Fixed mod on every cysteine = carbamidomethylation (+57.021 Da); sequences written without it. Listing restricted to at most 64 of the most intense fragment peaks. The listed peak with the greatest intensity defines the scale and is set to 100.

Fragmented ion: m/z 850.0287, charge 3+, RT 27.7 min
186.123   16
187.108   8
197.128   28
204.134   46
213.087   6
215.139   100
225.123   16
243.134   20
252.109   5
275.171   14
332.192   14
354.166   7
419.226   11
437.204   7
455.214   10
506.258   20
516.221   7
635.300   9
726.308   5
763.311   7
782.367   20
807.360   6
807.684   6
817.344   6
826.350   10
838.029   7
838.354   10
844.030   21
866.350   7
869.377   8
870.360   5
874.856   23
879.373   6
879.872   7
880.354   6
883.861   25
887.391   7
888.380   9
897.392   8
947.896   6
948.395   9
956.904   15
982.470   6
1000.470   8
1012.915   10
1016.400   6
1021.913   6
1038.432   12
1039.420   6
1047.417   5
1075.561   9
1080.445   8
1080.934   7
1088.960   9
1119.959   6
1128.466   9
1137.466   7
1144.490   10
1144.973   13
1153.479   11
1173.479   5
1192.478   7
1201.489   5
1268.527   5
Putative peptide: EIETYHNLLEGGQEDFESSGAGK + a calcium ion in place of two protons (+37.947 Da) (site open)
Chance of being right: 90%
Protein: Keratin, type I cytoskeletal 9 (KRT9, P35527)
Fragment ions:
  186.123 y2-H2O
  187.108 y2-NH3
  204.134 y2
  215.139 a2
  225.123 b2-H2O
  243.134 b2
  252.109 int HN
  275.171 y3
  332.192 y4
  354.166 b3-H2O
  419.226 y5
  455.214 b4-H2O
  506.258 y6
  516.221 int TYHN
  635.300 y7
  726.308 y20+++
  782.367 y8
  817.344 b14-H2O++
  826.350 b14++
  844.030 prec-H2O+++
  869.377 b7-H2O
  870.360 b7-NH3
  874.856 b15-H2O++
  879.373 y9-H2O
  883.861 b15++
  887.391 b7
  888.380 y17++
  897.392 y9
  947.896 y18-H2O++
  948.395 b16-H2O++
  956.904 y18++
  982.470 b8-H2O
  1000.470 b8
  1012.915 b17-H2O++
  1021.913 b17++
  1038.432 y19++
  1080.445 y20-NH3++
  1088.960 y20++
  1128.466 b20-H2O++
  1137.466 b20++
  1144.973 y21-NH3++
  1153.479 y21++
  1192.478 b22-H2O++
  1201.489 b22++
  1268.527 y13

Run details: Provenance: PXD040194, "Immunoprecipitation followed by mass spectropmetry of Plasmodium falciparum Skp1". Sample: Plasmodium falciparum 3D7. Digest: trypsin. Measured on Q Exactive HF (HCD).